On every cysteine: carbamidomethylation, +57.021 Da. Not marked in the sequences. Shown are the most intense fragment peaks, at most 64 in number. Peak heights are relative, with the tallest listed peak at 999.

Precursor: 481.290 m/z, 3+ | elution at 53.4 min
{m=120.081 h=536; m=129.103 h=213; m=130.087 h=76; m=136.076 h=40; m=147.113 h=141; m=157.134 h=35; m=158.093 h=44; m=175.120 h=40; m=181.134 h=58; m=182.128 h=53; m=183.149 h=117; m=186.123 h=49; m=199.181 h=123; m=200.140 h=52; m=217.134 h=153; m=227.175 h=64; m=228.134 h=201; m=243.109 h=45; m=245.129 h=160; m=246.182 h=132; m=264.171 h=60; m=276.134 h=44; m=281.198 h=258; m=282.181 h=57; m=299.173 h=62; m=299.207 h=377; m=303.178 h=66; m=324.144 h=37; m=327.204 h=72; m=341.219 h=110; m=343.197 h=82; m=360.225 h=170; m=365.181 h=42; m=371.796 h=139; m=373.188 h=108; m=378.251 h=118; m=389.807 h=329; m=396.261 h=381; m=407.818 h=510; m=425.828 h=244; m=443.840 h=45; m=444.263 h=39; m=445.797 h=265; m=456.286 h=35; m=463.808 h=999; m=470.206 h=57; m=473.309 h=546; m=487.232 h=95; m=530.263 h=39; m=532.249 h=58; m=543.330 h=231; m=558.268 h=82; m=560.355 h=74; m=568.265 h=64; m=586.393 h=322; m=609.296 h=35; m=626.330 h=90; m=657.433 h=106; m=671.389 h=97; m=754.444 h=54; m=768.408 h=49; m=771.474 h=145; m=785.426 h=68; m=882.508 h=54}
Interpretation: KAVPFQNAILNVK (prob. 0.99)
Calculated monoisotopic mass: 1440.8453 Da
Cleavages seen: 11 of 12
From protein: ADP-ribosylation factor-like protein 15 (ARL15, Q9NXU5)
Precursor neutral mass: 1440.848 Da
Stretches of unproven order: K1-A2
Identified fragments:
imm(F): 120.081
y1-H2O: 129.103
y1-NH3: 130.087
y1: 147.113
b2-H2O: 182.128
int. IL-CO: 199.181
b2: 200.140
int. PF-CO: 217.134
int. IL: 227.175
int. LN: 228.134
int. QN: 243.109
int. PF: 245.129
y2: 246.182
int. FQ: 276.134
b3-H2O: 281.198
b3-NH3: 282.181
int. NAI: 299.173
b3: 299.207
int. LNV: 327.204
int. ILN: 341.219
y3-NH3: 343.197
y3: 360.225
int. PFQ: 373.188
b4-H2O: 378.251
b4: 396.261
y4-NH3: 456.286
y4: 473.309
int. PFQN: 487.232
b5: 543.330
int. PFQNA: 558.268
y5: 586.393
y6: 657.433
b6: 671.389
y7-NH3: 754.444
b7-NH3: 768.408
y7: 771.474
b7: 785.426
y8-NH3: 882.508

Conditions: Sampled organism(s): Homo sapiens. Method used for fragmentation: HCD.